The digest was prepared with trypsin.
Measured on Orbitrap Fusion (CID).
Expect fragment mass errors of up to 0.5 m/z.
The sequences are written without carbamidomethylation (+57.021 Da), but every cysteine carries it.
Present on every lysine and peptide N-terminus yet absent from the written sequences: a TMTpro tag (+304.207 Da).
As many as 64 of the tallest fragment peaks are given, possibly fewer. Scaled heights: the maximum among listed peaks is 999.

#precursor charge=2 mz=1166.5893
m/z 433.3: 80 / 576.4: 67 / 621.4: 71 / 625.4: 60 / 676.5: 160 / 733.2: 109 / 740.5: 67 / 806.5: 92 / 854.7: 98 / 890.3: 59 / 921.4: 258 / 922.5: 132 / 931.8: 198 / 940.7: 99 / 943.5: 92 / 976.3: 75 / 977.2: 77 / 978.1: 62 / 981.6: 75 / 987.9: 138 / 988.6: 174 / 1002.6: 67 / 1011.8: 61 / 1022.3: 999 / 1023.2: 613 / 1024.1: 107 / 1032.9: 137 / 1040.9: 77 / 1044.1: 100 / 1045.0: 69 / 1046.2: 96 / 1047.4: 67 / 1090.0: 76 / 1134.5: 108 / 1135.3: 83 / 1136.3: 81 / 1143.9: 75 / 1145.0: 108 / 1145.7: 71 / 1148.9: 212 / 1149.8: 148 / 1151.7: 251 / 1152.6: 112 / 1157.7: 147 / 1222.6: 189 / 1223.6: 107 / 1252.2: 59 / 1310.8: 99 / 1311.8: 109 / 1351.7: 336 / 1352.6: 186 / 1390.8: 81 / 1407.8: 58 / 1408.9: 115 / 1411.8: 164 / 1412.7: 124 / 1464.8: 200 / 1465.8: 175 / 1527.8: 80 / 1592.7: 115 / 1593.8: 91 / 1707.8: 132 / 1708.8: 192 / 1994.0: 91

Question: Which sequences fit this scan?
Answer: {"QSTGQDTEAELQDATLALH": "99%"}

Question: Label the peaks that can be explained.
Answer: [(1022.3, "b7"), (1023.2, "b7 M+1"), (1351.7, "b10"), (921.4, "b6"), (1151.7, "b8"), (1464.8, "b11"), (1222.6, "b9"), (1352.6, "b10 M+1"), (1465.8, "b11 M+1"), (1411.8, "y13"), (1157.7, "parent-H2O++"), (1707.8, "b13"), (922.5, "b6 M+1"), (1412.7, "y13 M+1"), (1592.7, "b12"), (1152.6, "b8 M+1"), (1134.5, "b8-NH3"), (1223.6, "b9 M+1"), (1310.8, "y12"), (806.5, "b5"), (1593.8, "b12 M+1"), (433.3, "b1"), (981.6, "y9"), (621.4, "b3"), (740.5, "y7"), (625.4, "y6")]

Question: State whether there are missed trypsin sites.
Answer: Zero missed sites.

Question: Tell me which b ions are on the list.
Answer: b1, b3, b5, b6, b7, b8, b9, b10, b11, b12 and b13.